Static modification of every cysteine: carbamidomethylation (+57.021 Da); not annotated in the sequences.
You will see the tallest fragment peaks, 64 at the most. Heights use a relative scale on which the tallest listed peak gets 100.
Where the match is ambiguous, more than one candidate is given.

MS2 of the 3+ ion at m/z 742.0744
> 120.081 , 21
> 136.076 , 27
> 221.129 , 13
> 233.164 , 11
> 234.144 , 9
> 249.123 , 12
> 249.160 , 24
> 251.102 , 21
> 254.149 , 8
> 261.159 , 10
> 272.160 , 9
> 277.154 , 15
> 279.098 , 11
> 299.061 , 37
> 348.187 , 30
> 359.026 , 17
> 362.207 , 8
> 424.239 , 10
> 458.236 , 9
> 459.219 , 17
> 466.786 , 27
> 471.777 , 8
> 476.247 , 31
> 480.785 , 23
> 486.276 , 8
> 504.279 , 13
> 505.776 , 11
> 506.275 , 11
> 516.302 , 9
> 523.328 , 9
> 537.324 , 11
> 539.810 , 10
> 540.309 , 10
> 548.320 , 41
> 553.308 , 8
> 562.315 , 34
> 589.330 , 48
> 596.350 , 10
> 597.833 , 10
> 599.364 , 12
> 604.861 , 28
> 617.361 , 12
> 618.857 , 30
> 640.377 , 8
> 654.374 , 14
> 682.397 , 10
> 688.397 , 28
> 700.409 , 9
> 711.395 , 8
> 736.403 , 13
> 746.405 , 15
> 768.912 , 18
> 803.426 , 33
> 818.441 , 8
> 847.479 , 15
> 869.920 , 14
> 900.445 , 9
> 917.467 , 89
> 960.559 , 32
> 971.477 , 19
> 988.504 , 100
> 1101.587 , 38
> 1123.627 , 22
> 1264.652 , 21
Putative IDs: {"SNRKLTFLYLANDVIQNSK": "high, 99%"}
Theoretical neutral mass: 2223.2012 Da
Measured neutral mass: 2223.201 Da
Residues whose order the peaks leave open: S1-K4, S18-K19
Labelled peaks:
m/z 234.144: y2
m/z 348.187: y3
m/z 476.247: y4
m/z 589.330: y5
m/z 688.397: y6
m/z 803.426: y7
m/z 917.467: y8
m/z 988.504: y9
m/z 1101.587: y10
m/z 1264.652: y11
m/z 486.276: b4
m/z 599.364: b5
m/z 700.409: b6
m/z 847.479: b7
m/z 424.239: b7^2
m/z 960.559: b8
m/z 480.785: b8^2
m/z 1123.627: b9
m/z 562.315: b9^2
m/z 618.857: b10^2
m/z 654.374: b11^2
m/z 711.395: b12^2
m/z 768.912: b13^2
m/z 818.441: b14^2
m/z 458.236: y4-H2O
m/z 459.219: y4-NH3
m/z 900.445: y8-NH3
m/z 971.477: y9-NH3
m/z 682.397: b6-H2O
m/z 471.777: b8-H2O^2
m/z 553.308: b9-H2O^2
m/z 736.403: precursor-NH3^3
m/z 221.129: internal-TF-CO
m/z 233.164: internal-FL-CO
m/z 249.123: internal-TF
m/z 249.160: internal-LY-CO
m/z 261.159: internal-FL
m/z 277.154: internal-LY
m/z 362.207: internal-LTF
m/z 120.081: imm(F)
m/z 136.076: imm(Y)

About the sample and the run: Sample from Homo sapiens. The digest was prepared with trypsin. Peptide fragmentation: HCD.